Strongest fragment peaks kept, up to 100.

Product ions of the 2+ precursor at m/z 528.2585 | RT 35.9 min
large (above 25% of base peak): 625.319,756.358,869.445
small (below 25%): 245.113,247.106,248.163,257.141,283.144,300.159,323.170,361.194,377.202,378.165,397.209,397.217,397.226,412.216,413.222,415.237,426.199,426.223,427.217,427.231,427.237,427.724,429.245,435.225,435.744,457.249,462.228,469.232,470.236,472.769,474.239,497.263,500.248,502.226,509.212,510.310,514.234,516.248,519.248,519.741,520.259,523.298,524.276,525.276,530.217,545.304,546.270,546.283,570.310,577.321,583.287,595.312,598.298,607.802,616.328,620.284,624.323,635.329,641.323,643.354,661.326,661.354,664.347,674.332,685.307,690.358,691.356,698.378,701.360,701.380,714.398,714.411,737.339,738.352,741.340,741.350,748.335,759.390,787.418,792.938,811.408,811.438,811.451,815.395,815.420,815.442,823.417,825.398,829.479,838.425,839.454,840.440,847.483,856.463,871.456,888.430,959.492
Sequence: GEIMTFETK
Conf.: high
Modifications: none
Error: +1.8 ppm
Backbone bonds with an ion: 6 of 8
Precursor neutral mass: 1054.502 Da
Residues whose order the peaks leave open: G1-E2, T8-K9
Matched peaks:
625.319  y5
756.358  y6
869.445  y7
300.159  b3
738.352  y6-H2O
524.276  y4
426.223  y7-H2O^2
248.163  y2
377.202  y3
435.225  y7^2
519.741  p-NH3^2
519.248  p-H2O^2
514.234  b5-H2O
378.165  int. TFE

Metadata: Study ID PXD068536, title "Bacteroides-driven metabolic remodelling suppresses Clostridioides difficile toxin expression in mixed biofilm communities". The sample was obtained from Phocaeicola dorei CL02T00C15. Protein cleavage by trypsin. MS used: timsTOF Pro.